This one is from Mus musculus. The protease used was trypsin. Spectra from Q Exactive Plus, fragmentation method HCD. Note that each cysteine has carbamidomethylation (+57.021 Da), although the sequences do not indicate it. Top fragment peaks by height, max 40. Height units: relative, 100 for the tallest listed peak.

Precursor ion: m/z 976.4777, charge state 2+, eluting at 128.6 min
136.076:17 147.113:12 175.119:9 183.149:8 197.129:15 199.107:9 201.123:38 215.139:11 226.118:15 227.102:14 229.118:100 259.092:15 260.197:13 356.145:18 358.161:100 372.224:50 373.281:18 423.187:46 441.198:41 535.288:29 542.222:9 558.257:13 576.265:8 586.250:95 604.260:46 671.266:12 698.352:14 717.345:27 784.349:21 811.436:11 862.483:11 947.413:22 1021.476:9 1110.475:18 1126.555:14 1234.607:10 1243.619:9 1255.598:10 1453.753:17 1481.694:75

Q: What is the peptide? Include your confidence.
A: VEEIPEEWELYYPQK, 0.90

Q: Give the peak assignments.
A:
ion	m/z
b2+	229.118
b3+	358.161
y11+	1481.694
y3+	372.224
a2+	201.123
y4+	535.288
internal PEEWEL	784.349
internal PEE	356.145
Imm-Y	136.076
internal EE	259.092
internal PQ	226.118
internal PE	227.102
y5+	698.352
y8+	1126.555
internal EWEL	558.257
y1+	147.113
internal PEEWE	671.266
y6+	811.436
y9+	1255.598
internal PEEW	542.222
internal PE-CO	199.107